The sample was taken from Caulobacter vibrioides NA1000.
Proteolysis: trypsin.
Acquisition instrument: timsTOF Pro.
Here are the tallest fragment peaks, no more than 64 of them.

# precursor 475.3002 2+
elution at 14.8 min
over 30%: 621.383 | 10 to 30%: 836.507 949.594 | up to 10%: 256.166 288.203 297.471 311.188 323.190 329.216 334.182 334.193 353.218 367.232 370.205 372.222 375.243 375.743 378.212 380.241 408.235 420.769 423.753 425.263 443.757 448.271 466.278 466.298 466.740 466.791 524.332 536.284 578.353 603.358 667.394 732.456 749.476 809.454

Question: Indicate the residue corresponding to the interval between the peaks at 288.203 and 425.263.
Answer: Here the gap is 137.060, a match for histidine (H) with its residue mass of 137.059.

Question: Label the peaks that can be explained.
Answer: {"288.203": "y2", "425.263": "y3", "524.332": "y4", "621.383": "y5", "749.476": "y6", "375.243": "y6++", "836.507": "y7", "329.216": "b3", "408.235": "y3-NH3", "732.456": "y6-NH3", "323.190": "b6-NH3++", "466.298": "precursor-H2O++", "466.791": "precursor-NH3++", "949.594": "precursor"}

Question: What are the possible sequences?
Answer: LSKPVHLR
Confidence: very strong
Could also be: n/a

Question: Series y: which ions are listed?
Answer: y2, y3, y4, y5, y6 and y7.

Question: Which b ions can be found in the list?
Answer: b3.

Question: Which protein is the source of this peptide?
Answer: Two-component receiver protein CpdR (cpdR, A0A0H3C5J9), residues 99 to 106.

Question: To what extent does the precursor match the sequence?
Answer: Error in ppm: -1.1 (calculated m/z 475.3007).